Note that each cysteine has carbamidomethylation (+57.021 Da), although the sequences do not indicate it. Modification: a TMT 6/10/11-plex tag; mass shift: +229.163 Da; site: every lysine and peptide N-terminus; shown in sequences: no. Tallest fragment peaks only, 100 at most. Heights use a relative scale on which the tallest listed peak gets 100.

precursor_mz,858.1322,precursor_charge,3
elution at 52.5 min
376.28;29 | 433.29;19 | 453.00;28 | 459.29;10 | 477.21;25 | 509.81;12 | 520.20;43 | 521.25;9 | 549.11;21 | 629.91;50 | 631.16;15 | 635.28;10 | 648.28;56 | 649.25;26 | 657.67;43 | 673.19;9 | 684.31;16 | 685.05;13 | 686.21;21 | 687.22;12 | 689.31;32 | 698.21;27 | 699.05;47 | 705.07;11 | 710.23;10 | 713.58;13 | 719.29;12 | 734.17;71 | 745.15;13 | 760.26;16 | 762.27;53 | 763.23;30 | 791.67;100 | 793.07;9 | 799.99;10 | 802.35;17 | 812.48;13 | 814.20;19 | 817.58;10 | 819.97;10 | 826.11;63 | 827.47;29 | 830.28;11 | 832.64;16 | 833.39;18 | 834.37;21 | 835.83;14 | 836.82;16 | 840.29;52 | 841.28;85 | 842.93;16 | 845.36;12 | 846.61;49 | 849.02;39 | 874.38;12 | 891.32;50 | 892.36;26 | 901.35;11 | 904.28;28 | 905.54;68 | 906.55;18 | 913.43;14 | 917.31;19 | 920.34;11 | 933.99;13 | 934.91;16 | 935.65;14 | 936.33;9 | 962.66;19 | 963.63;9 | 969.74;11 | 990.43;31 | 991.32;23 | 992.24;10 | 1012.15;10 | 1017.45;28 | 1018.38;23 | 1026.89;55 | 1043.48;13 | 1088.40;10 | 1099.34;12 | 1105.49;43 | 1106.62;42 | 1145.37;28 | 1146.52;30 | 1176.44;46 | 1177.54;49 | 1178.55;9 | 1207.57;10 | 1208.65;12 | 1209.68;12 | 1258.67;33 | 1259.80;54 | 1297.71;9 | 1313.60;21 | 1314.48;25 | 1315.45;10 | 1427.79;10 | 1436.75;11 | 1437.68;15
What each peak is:
| m/z | ion |
|---|---|
| 376.28 | y1 |
| 433.29 | y2 |
| 520.20 | y3 |
| 762.27 | y5 |
| 891.32 | y6 |
| 990.43 | y7 |
| 1105.49 | y8 |
| 1176.44 | y9 |
| 1313.60 | y10 |
| 657.67 | y10++ |
| 834.37 | y13++ |
| 933.99 | y15++ |
| 1012.15 | y17++ |
| 833.39 | b6 |
| 1017.45 | b8 |
| 1258.67 | b10 |
| 629.91 | b10++ |
| 698.21 | b11++ |
| 734.17 | b12++ |
| 791.67 | b13++ |
| 841.28 | b14++ |
| 905.54 | b15++ |
| 1026.89 | b17++ |
| 874.38 | y6-NH3 |
| 1088.40 | y8-NH3 |
| 689.31 | b11-H2O++ |
| 648.28 | y4 or b4 |
| 962.66 | y16++ or b16++ |
| 763.23 | y5 iso1 |
| 892.36 | y6 iso1 |
| 991.32 | y7 iso1 |
| 1018.38 | b8 iso1 |
Best candidate: GYVVGQALQLHADVENQSGK via the M+1 peak - 25%; GYVVGQALQLHADVENQ[Deamidated]SGK - 20%; GYVVGQ[Deamidated]ALQLHADVENQSGK - 20%; GYVVGQALQLHADVEN[Deamidated]QSGK - 10%
Neutral mass: 2571.375 Da (M+1 peak)

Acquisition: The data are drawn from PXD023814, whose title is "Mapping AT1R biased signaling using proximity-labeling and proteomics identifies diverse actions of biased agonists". Sample: Homo sapiens. Proteins were proteolysed with trypsin. The technique used to fragment the peptides was CID. Expect fragment mass errors of up to 0.5 m/z.